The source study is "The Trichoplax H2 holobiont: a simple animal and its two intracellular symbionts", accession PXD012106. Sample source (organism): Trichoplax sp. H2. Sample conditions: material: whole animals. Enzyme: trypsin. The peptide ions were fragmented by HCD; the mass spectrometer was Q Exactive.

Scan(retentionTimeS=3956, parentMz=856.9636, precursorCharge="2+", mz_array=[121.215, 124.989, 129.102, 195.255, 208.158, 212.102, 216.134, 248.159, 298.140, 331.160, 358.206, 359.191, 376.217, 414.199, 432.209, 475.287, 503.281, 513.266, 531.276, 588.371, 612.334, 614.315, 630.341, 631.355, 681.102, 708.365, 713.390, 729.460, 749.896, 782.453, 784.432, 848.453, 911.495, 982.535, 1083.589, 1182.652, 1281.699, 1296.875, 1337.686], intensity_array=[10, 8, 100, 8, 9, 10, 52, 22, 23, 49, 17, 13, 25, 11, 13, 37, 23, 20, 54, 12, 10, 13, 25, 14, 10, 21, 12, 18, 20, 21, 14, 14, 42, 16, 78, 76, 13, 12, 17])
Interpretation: SKDTVVTAEGHIVQTK - high, 99%
Modifications: none
Calculated monoisotopic mass: 1711.9105 Da
Error: +1.3 ppm
Share of listed intensity explained: 82%
Bonds covered: 12 of 15
Source protein: Death domain-containing protein (TRIADDRAFT_24276, B3RVS2)
Measured neutral mass: 1711.913 Da
Matched peaks: {"129.102": "y1-H2O", "1083.589": "y10", "1182.652": "y11", "531.276": "b5", "216.134": "b2", "331.160": "b3", "911.495": "y8", "475.287": "y4", "630.341": "b6", "376.217": "y3", "503.281": "a5", "248.159": "y2", "782.453": "y7", "513.266": "b5-H2O", "1337.686": "b13", "358.206": "y3-H2O", "982.535": "y9", "784.432": "b8-H2O", "848.453": "precursor-NH3++", "1281.699": "y12", "432.209": "b4", "359.191": "y3-NH3", "713.390": "b7-H2O", "588.371": "y5", "414.199": "b4-H2O", "612.334": "b6-H2O"}